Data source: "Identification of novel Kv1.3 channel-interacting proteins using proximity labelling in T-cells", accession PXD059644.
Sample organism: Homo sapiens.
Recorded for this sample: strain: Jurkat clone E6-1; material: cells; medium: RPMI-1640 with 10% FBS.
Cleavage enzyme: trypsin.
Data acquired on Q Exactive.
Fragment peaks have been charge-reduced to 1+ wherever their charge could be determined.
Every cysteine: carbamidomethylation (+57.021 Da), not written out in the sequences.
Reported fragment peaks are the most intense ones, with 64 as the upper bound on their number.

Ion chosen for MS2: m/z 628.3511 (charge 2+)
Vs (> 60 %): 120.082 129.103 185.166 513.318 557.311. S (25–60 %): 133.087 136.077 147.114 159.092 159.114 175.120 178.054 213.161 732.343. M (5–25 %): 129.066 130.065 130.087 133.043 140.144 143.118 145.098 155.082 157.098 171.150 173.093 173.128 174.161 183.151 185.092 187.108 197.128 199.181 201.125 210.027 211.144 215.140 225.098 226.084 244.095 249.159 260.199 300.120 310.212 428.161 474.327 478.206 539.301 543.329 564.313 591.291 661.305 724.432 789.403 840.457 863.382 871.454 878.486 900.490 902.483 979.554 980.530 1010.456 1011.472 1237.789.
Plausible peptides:
* VLTAM(+15.99)SYTILK, confident, 99%
Modified residues: oxidation on M5
Mass error: -1.4 ppm
Share of listed intensity explained: 28%
Measured neutral mass: 1254.688 Da
Residues whose order the peaks leave open: V1-L2, T3-A4, S6-Y7, T8-I9
What each peak is:
m/z 129.103: y1-H2O
m/z 185.166: a2
m/z 136.077: imm. Y
m/z 147.114: y1
m/z 213.161: b2
m/z 130.087: y1-NH3
m/z 260.199: y2
m/z 724.432: y6
m/z 979.554: y9-CH4SO
m/z 871.454: y7
m/z 474.327: y4